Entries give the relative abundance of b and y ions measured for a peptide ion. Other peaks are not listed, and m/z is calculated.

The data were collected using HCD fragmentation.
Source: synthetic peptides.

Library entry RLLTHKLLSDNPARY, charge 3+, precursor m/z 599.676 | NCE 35
182.08, 1 <y1>; 253.64, 1 <y4^2+>;
270.19, 2 <b2>; 311.20, 6 <b5^2+>;
338.18, 2 <y2>; 375.24, 100 <b6^2+>;
383.28, 5 <b3>; 409.22, 2 <y3>;
431.78, 80 <b7^2+>; 484.32, 19 <b4>;
488.33, 14 <b8^2+>; 506.27, 20 <y4>;
531.84, 4 <b9^2+>; 588.82, 5 <y10^2+>;
589.36, 5 <b10^2+>; 620.32, 41 <y5>;
621.38, 39 <b5>; 646.38, 5 <b11^2+>;
735.34, 11 <y6>; 749.48, 8 <b6>;
822.37, 44 <y7>; 862.56, 2 <b7>;
935.46, 45 <y8>; 1048.54, 31 <y9>;
1176.64, 3 <y10>

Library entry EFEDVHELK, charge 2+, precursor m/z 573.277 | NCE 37
147.11, 87 <y1>; 260.20, 66 <y2>;
263.65, 11 <y4^2+>; 277.12, 33 <b2>;
313.19, 12 <y5^2+>; 370.70, 9 <y6^2+>;
379.16, 1 <b6^2+>; 389.24, 48 <y3>;
406.16, 2 <b3>; 508.76, 9 <y8^2+>;
521.19, 4 <b4>; 526.30, 100 <y4>;
620.26, 2 <b5>; 625.37, 49 <y5>;
740.39, 50 <y6>; 757.32, 13 <b6>;
869.44, 46 <y7>; 886.36, 3 <b7>;
999.44, 1 <b8>; 1016.50, 5 <y8>

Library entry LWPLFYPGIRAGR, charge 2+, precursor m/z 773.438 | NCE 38
175.12, 34 <y1>; 300.17, 24 <b2>;
303.18, 6 <y3>; 363.72, 8 <y7^2+>;
397.22, 8 <b3>; 445.25, 6 <y8^2+>;
518.79, 7 <y9^2+>; 575.33, 6 <y10^2+>;
623.86, 100 <y11^2+>; 716.90, 13 <y12^2+>;
726.44, 22 <y7>; 889.50, 8 <y8>;
1036.57, 14 <y9>; 1149.65, 7 <y10>;
1246.71, 20 <y11>

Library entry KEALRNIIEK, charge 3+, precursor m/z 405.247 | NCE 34
147.11, 100 <y1>; 258.14, 98 <b2>;
276.16, 47 <y2>; 329.18, 4 <b3>;
356.71, 21 <b6^2+>; 389.24, 19 <y3>;
413.25, 32 <b7^2+>; 442.27, 4 <b4>;
443.28, 9 <y7^2+>; 469.79, 9 <b8^2+>;
478.80, 43 <y8^2+>; 502.32, 4 <y4>;
534.31, 23 <b9^2+>; 543.32, 96 <y9^2+>;
598.37, 4 <b5>; 616.37, 6 <y5>;
712.41, 15 <b6>; 772.47, 6 <y6>;
825.49, 21 <b7>; 885.55, 6 <y7>;
938.58, 6 <b8>

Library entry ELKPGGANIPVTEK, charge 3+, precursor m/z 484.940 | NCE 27
147.11, 2 <y1>; 276.16, 2 <y2>;
287.17, 31 <y5^2+>; 343.71, 1 <y6^2+>;
377.20, 12 <y3>; 384.21, 2 <b8^2+>;
476.27, 9 <y4>; 541.80, 1 <y11^2+>;
573.32, 100 <y5>; 605.84, 5 <y12^2+>;
653.36, 2 <b7>; 686.41, 4 <y6>;
767.40, 23 <b8>; 800.45, 2 <y7>;
880.49, 2 <b9>

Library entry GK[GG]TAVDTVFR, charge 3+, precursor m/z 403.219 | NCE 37
175.12, 96 <y1>; 300.17, 24 <b2>;
322.19, 100 <y2>; 401.21, 32 <b3>;
404.22, 6 <y7^2+>; 421.26, 65 <y3>;
472.25, 22 <b4>; 522.30, 85 <y4>;
571.32, 5 <b5>; 637.33, 78 <y5>;
686.35, 2 <b6>; 736.40, 17 <y6>;
807.44, 4 <y7>; 908.48, 3 <y8>

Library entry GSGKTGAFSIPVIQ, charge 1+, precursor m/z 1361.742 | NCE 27
260.16, 2 <y2>; 330.18, 1 <b4>;
431.22, 2 <b5>; 456.28, 15 <y4>;
559.28, 6 <b7>; 569.37, 3 <y5>;
706.35, 16 <b8>; 793.38, 8 <b9>;
803.47, 2 <y7>; 906.47, 100 <b10>;
1003.52, 3 <b11>; 1102.59, 13 <b12>;
1215.67, 26 <b13>; 1217.69, 2 <y12>

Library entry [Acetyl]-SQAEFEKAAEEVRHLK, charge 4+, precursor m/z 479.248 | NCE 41
147.11, 100 <y1>; 258.11, 6 <b2>;
260.20, 43 <y2>; 326.72, 42 <y5^2+>;
329.15, 11 <b3>; 391.24, 12 <y6^2+>;
394.23, 4 <y10^3+>; 397.26, 31 <y3>;
455.76, 15 <y7^2+>; 486.27, 14 <y12^3+>;
491.28, 45 <y8^2+>; 526.80, 71 <y9^2+>;
552.96, 4 <y14^3+>; 553.36, 31 <y4>;
590.84, 59 <y10^2+>; 652.43, 48 <y5>;
655.36, 27 <y11^2+>; 728.90, 18 <y12^2+>;
781.47, 39 <y6>; 910.51, 39 <y7>;
981.55, 61 <y8>; 1052.58, 73 <y9>;
1180.68, 9 <y10>